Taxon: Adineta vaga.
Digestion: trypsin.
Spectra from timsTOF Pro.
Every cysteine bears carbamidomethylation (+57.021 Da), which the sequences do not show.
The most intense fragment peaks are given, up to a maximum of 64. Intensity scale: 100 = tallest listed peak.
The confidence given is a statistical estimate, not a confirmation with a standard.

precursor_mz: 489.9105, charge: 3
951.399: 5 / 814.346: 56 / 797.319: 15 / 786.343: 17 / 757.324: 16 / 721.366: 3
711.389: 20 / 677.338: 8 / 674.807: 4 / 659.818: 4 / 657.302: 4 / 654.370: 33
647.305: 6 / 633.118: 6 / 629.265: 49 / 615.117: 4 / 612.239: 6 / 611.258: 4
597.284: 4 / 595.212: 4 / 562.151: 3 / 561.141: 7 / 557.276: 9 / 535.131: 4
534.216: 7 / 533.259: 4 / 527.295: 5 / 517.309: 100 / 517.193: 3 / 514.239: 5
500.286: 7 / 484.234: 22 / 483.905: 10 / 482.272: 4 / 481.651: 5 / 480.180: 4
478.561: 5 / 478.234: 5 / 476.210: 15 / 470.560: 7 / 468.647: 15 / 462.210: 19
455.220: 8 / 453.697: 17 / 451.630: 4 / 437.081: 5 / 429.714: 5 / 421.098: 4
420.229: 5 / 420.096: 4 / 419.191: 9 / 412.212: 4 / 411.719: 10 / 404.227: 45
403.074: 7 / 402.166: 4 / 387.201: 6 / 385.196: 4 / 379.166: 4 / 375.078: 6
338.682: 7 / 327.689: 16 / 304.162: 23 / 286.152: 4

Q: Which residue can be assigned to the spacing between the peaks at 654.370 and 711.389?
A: The gap equals 57.019 and corresponds to glycine (G), which has a residue mass of 57.021.

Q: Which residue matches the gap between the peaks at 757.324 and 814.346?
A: The step is 57.022; glycine (G) has residue mass 57.021 and matches it.

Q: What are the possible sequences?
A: NNREDQGHLQTR (99%)

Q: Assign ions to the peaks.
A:
286.152 → int. RE
327.689 → y5++
379.166 → b6++
385.196 → b3+
387.201 → y3-NH3+
404.227 → y3+
411.719 → y7-NH3++
420.229 → y7++
476.210 → b8++
483.905 → prec-H2O+++
484.234 → prec-NH3+++
500.286 → y4-NH3+
514.239 → b4+
517.309 → y4+
533.259 → y9-H2O++
611.258 → b5-H2O+
612.239 → b5-NH3+
629.265 → b5+
647.305 → b11++
654.370 → y5+
677.338 → y11++
711.389 → y6+
757.324 → b6+
797.319 → b7-NH3+
814.346 → b7+
951.399 → b8+